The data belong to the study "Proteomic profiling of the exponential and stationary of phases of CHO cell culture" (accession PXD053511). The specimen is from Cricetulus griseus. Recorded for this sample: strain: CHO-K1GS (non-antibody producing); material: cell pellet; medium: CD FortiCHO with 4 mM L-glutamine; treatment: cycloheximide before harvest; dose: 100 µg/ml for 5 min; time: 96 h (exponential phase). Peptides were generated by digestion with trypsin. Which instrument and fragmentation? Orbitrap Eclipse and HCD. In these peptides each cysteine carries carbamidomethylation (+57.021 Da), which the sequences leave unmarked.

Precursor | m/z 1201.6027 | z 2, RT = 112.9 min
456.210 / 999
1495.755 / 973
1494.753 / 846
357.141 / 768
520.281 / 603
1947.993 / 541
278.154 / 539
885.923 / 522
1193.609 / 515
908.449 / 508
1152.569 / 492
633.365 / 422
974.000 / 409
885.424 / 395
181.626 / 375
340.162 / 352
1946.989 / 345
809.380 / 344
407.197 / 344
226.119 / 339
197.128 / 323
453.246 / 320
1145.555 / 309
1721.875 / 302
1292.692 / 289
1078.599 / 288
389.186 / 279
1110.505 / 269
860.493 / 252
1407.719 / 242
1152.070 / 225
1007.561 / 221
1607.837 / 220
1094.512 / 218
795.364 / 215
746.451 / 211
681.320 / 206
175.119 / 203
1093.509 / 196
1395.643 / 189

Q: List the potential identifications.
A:
1) VPSGDPQNISDVDAFNLLLEMK (99%)

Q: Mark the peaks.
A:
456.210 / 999 b5
1495.755 / 973 y13+i
1494.753 / 846 y13
357.141 / 768 PSGD internal
520.281 / 603 y4
1947.993 / 541 y17+i
278.154 / 539 y2
885.923 / 522 unknown
1193.609 / 515 unknown
908.449 / 508 b9
1152.569 / 492 y21^2+i
633.365 / 422 y5
974.000 / 409 y17^2
885.424 / 395 unknown
181.626 / 375 unknown
340.162 / 352 PQN internal
1946.989 / 345 y17
809.380 / 344 unknown
407.197 / 344 y3
226.119 / 339 PQ internal
197.128 / 323 b2
453.246 / 320 PQNI internal
1145.555 / 309 unknown
1721.875 / 302 y15
1292.692 / 289 y11
1078.599 / 288 y9
389.186 / 279 y3-H2O
1110.505 / 269 b11
860.493 / 252 y7
1407.719 / 242 y12
1152.070 / 225 y21^2
1007.561 / 221 y8
1607.837 / 220 y14
1094.512 / 218 unknown
795.364 / 215 b8
746.451 / 211 y6
681.320 / 206 b7
175.119 / 203 unknown
1093.509 / 196 unknown
1395.643 / 189 b14

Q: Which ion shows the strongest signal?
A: m/z: 456.210 | Ion: b5 | Description: the first 5 residues (VPSGD), charge 1+

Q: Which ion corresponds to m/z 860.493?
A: The annotation at m/z 860.493 is y7, which stands for the last 7 residues (NLLLEMK), charge 1+.

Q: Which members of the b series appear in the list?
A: b2, b5, b7, b8, b9, b11 and b14.

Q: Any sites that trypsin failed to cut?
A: Missed cleavages: none.